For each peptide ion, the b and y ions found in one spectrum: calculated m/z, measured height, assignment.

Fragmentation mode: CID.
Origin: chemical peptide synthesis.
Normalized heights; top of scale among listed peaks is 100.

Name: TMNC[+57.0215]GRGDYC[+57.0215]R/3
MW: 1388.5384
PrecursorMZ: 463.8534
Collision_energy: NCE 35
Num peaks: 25
168.078 1 y2++
175.119 2 y1+
233.095 7 b2+
307.124 1 y4++
335.150 2 y2+
347.138 2 b3+
360.649 1 b6++
389.160 1 b7++
442.196 13 y7++
446.674 15 b8++
498.213 2 y3+
507.169 2 b4+
522.211 7 y8++
528.205 1 b9++
564.190 1 b5+
579.232 100 y9++
608.221 1 b10++
613.240 1 y4+
644.753 16 y10++
670.261 1 y5+
720.292 1 b6+
777.313 1 b7+
826.362 1 y6+
892.340 1 b8+
1043.415 1 y8+

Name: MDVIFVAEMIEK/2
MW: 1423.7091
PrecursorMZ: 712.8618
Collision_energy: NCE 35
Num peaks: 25
247.075 11 b2+
276.155 6 y2+
346.143 33 b3+
389.239 9 y3+
410.218 1 y7++
459.227 24 b4+
483.752 1 y8++
520.280 20 y4+
540.294 1 y9++
589.828 3 y10++
606.296 21 b5+
647.342 1 y11++
649.323 30 y5+
705.364 10 b6+
720.360 36 y6+
776.401 16 b7+
819.428 45 y7+
905.444 13 b8+
966.496 100 y8+
1036.484 11 b9+
1079.581 32 y9+
1149.568 13 b10+
1178.649 11 y10+
1278.611 10 b11+
1293.676 2 y11+

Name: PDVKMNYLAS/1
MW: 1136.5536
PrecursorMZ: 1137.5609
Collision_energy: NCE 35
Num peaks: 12
440.250 3 b4+
453.234 1 y4+
567.277 1 y5+
571.291 5 b5+
685.334 5 b6+
698.318 1 y6+
826.413 5 y7+
848.397 27 b7+
925.481 48 y8+
961.481 60 b8+
1032.518 100 b9+
1040.508 1 y9+

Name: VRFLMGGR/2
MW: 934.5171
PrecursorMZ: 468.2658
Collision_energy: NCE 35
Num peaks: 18
175.119 11 y1+
232.140 2 y2+
256.177 17 b2+
267.147 1 y5++
289.162 11 y3+
324.189 1 b5++
352.699 1 b6++
381.210 2 b7++
403.245 12 b3+
418.732 8 y7++
420.202 21 y4+
516.329 14 b4+
533.286 24 y5+
647.370 26 b5+
680.355 100 y6+
704.391 10 b6+
761.413 28 b7+
836.456 1 y7+

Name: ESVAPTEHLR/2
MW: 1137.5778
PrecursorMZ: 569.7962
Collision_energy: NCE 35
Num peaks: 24
175.119 2 y1+
217.082 1 b2+
288.203 4 y2+
316.150 8 b3+
328.180 1 y5++
376.706 33 y6++
387.187 8 b4+
412.225 21 y7++
425.262 6 y3+
426.198 1 b8++
461.759 12 y8++
482.740 1 b9++
484.240 1 b5+
505.275 9 y9++
554.305 4 y4+
585.288 1 b6+
655.352 5 y5+
714.330 1 b7+
752.405 100 y6+
823.442 26 y7+
851.389 2 b8+
922.510 3 y8+
964.473 3 b9+
1009.543 1 y9+

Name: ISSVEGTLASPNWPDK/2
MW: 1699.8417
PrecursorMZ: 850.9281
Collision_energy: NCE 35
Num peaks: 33
262.140 1 y2+
288.155 1 b3+
359.193 57 y3+
387.224 1 b4+
514.264 1 y9++
516.266 7 b5+
545.272 9 y4+
564.788 1 y10++
573.288 1 b6+
593.299 1 y11++
657.820 5 y12++
659.315 6 y5+
674.336 8 b7+
707.354 4 y13++
756.367 77 y6+
787.420 19 b8+
794.386 2 y15++
843.400 100 y7+
858.457 3 b9+
914.437 97 y8+
945.489 13 b10+
1027.521 29 y9+
1042.542 1 b11+
1128.568 11 y10+
1156.584 5 b12+
1185.590 38 y11+
1314.632 20 y12+
1342.664 60 b13+
1413.701 2 y13+
1439.717 1 b14+
1500.733 1 y14+
1554.743 3 b15+
1587.765 1 y15+

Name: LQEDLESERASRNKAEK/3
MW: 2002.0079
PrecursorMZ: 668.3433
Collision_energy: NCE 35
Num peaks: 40
242.150 8 b2+
276.155 1 y2+
295.169 1 y5++
347.193 1 y3+
371.193 2 b3+
373.219 1 y6++
416.735 1 y7++
452.254 1 y8++
475.287 1 y4+
486.219 3 b4+
530.305 8 y9++
586.283 1 b10++
589.330 1 y5+
594.826 1 y10++
599.304 1 b5+
629.799 4 b11++
638.342 6 y11++
702.863 4 y12++
707.850 2 b12++
728.346 1 b6+
745.432 1 y6+
759.405 22 y13++
764.871 1 b13++
815.378 1 b7+
816.919 43 y14++
828.919 8 b14++
832.464 1 y7+
864.437 12 b15++
881.440 100 y15++
903.501 1 y8+
928.958 48 b16++
944.421 1 b8+
945.469 19 y16++
1059.602 1 y9+
1100.522 1 b9+
1171.559 1 b10+
1188.644 1 y10+
1258.591 1 b11+
1275.676 1 y11+
1528.735 1 b13+

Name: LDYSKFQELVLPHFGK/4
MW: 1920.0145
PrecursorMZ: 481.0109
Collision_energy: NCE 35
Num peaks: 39
163.425 1 y4+++
176.105 1 y3++
195.776 1 y5+++
233.471 1 y6+++
244.634 1 y4++
266.494 1 y7+++
347.203 1 y9+++
349.703 5 y6++
377.692 1 b6++
389.889 1 y10+++
392.182 1 b3+
399.237 1 y7++
441.721 1 b7++
455.779 4 y8++
506.243 3 b8++
524.280 1 b13+++
564.975 100 y14+++
573.303 1 b14+++
584.330 1 y10++
585.314 39 y5+
592.310 3 b15+++
607.309 2 b5+
612.319 2 b10++
657.864 2 y11++
668.861 1 b11++
698.398 15 y6+
717.387 1 b12++
721.911 3 y12++
754.377 1 b6+
797.467 10 y7+
859.451 1 b14++
882.436 1 b7+
910.551 1 y8+
1011.478 2 b8+
1039.594 1 y9+
1124.562 1 b9+
1167.652 1 y10+
1223.631 1 b10+
1314.720 1 y11+

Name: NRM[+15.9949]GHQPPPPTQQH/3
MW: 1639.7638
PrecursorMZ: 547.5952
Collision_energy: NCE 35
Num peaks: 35
156.077 1 y1+
257.124 1 y4++
271.151 1 b2+
284.135 1 y2+
305.651 1 y5++
306.637 3 b5++
354.177 8 y6++
370.666 29 b6++
402.704 9 y7++
412.194 1 y3+
418.187 1 b3+
419.193 11 b7++
451.230 100 y8++
467.719 4 b8++
475.208 13 b4+
513.242 1 y4+
515.259 2 y9++
516.246 2 b9++
564.772 1 b10++
610.294 2 y5+
612.267 9 b5+
612.299 9 y11++
615.296 1 b11++
679.325 3 b12++
685.817 1 y12++
707.347 8 y6+
740.326 43 b6+
743.354 14 b13++
763.868 1 y13++
804.400 9 y7+
837.378 1 b7+
901.453 19 y8+
934.431 1 b8+
1029.511 1 y9+
1229.584 1 b11+

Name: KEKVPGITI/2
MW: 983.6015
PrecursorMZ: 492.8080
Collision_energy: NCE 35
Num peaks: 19
233.150 51 y2+
243.158 1 b4++
258.145 6 b2+
320.195 1 b6++
346.234 1 y3+
364.239 1 y7++
376.737 14 b7++
386.240 7 b3+
403.255 1 y4+
427.261 100 b8++
485.308 74 b4+
500.308 46 y5+
582.361 2 b5+
599.376 9 y6+
639.382 2 b6+
727.471 17 y7+
752.466 70 b7+
853.514 6 b8+
856.514 44 y8+

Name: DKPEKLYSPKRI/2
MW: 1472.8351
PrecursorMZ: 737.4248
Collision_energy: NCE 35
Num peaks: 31
244.129 1 b2+
288.203 2 y2+
341.182 1 b3+
356.205 1 b6++
382.227 1 y6++
416.298 1 y3+
437.737 1 b7++
438.769 1 y7++
470.225 2 b4+
481.253 1 b8++
502.816 5 y8++
513.351 9 y4+
529.779 1 b9++
567.338 3 y9++
593.827 1 b10++
598.320 5 b5+
600.383 14 y5+
615.864 88 y10++
671.878 13 b11++
679.911 100 y11++
711.404 4 b6+
763.446 22 y6+
874.467 4 b7+
876.530 21 y7+
961.499 4 b8+
1004.625 10 y8+
1058.552 1 b9+
1133.668 3 y9+
1186.647 2 b10+
1230.720 15 y10+
1342.748 1 b11+